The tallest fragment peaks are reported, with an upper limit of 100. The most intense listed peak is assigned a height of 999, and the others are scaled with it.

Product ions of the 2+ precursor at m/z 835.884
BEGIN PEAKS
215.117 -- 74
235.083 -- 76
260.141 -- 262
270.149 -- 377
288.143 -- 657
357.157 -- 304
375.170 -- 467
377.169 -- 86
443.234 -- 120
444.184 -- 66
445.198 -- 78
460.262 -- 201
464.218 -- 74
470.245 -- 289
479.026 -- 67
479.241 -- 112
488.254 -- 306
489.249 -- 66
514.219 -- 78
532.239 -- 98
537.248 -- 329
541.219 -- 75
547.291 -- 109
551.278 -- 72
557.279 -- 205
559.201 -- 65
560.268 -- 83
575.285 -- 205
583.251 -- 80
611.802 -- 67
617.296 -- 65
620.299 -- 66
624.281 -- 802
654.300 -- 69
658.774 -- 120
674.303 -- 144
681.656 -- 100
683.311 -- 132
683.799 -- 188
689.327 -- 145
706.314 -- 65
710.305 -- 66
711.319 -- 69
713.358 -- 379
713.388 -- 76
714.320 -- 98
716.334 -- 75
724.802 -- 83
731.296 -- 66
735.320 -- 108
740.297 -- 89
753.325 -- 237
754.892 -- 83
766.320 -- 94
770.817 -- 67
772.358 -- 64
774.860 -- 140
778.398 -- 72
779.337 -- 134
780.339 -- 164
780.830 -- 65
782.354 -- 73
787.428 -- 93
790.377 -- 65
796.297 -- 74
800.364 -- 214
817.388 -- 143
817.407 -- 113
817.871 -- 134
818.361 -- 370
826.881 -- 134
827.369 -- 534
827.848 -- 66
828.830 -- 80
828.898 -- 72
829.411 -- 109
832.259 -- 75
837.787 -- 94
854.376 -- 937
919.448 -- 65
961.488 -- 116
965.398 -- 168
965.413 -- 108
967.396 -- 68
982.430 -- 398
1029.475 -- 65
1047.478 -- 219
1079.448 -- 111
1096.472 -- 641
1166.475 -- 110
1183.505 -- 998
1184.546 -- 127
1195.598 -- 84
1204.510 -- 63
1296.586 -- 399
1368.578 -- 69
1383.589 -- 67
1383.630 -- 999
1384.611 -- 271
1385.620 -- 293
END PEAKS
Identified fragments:
- y5, 537.248
- y6 +S, 624.281
- y7 +E, 753.325
- y7^2, 377.169
- y8 +T, 854.376
- y9 +Q, 982.430
- y10 +N, 1096.472
- y11 +S, 1183.505
- y12 +L, 1296.586
- y13 +S, 1383.630
- y14^2 +C(pam), 779.337
- b3 +LC(pam)S, 375.170
- b4 +L, 488.254
- b5 +S, 575.285
- b6 +N, 689.327
- b7 +Q, 817.388
- b9 +TE, 1047.478
- y7-18, 735.320
- y9-17, 965.413
- y10-17, 1079.448
- y11-17, 1166.475
- y11-18^2, 583.251
- y13-18^2, 683.311
- y13-17^2, 683.799
- y14-17^2, 770.817
- b3-18, 357.157
- b4-18, 470.245
- b5-18, 557.279
- b7-17, 800.364
- b9-18, 1029.475
- b11-17, 1204.510
- a2, 260.141
- a5, 547.291
- precursor-18^2, 826.881
- precursor-17^2, 827.369
Sequences that fit: {"LC(pam)SLSNQTESSSSEK": "99%"}
Mods: propionamide on C2
Theoretical neutral mass: 1669.7465 Da
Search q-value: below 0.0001
Source protein: Probable E3 ubiquitin-protein ligase HECTD4 (HECTD4, Q9Y4D8)
Precursor neutral mass: 1669.753 Da
Order not fixed by the main ion series: S11-K15

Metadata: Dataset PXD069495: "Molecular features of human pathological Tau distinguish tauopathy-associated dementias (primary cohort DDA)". Organism(s): Homo sapiens. Conditions of this sample: material: cerebral cortex; clinical group: chronic traumatic encephalopathy; extract: sarkosyl-insoluble fraction. Digestion enzyme: trypsin. Source instrument: timsTOF Pro.